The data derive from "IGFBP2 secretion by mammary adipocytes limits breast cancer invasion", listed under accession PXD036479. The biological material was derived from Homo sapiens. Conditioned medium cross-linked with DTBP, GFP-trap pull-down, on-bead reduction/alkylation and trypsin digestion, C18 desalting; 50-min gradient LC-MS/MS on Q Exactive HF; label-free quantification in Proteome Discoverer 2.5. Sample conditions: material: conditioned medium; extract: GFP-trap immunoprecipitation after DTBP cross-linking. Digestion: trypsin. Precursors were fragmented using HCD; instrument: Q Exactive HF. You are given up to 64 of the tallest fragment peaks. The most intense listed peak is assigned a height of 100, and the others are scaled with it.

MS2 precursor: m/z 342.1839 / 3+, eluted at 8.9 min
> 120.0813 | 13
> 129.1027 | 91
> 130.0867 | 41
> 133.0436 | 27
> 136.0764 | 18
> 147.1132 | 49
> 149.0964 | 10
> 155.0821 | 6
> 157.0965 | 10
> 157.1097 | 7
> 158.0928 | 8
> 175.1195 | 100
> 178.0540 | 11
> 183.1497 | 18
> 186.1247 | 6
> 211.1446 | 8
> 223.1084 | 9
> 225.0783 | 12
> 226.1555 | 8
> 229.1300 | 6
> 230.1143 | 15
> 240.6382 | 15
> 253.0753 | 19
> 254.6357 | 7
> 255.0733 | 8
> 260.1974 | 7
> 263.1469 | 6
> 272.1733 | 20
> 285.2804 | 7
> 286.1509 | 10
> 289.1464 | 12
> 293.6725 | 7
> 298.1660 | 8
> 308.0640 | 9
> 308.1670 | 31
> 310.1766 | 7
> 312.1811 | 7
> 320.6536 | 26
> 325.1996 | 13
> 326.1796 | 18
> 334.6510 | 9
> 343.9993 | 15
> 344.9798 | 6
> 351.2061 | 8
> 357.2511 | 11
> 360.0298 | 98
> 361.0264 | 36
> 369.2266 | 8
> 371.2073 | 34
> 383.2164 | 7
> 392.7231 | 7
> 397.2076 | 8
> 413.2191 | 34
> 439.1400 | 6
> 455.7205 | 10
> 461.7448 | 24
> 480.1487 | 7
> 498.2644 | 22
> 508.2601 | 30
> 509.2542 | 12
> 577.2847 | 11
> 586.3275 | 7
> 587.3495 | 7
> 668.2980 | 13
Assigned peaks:
m/z 129.1027: y1-H2O
m/z 130.0867: y1-NH3
m/z 133.0436: imm(C(cam))
m/z 147.1132: y1
m/z 254.6357: b4²⁺
m/z 260.1974: y2
m/z 334.6510: b5²⁺
m/z 357.2511: y3
m/z 371.2073: b3
m/z 508.2601: b4
m/z 668.2980: b5
Peptide matches: {"RVDHC(cam)PIK": "99%"}
Theoretical neutral mass: 1023.5284 Da
Share of listed intensity explained: 28%
Bond coverage: 5 of 7
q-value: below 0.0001
Protein: Peptidyl-prolyl cis-trans isomerase FKBP2 (FKBP2, P26885)
Protein's organism: Homo sapiens
Residues whose order the peaks leave open: R1-D3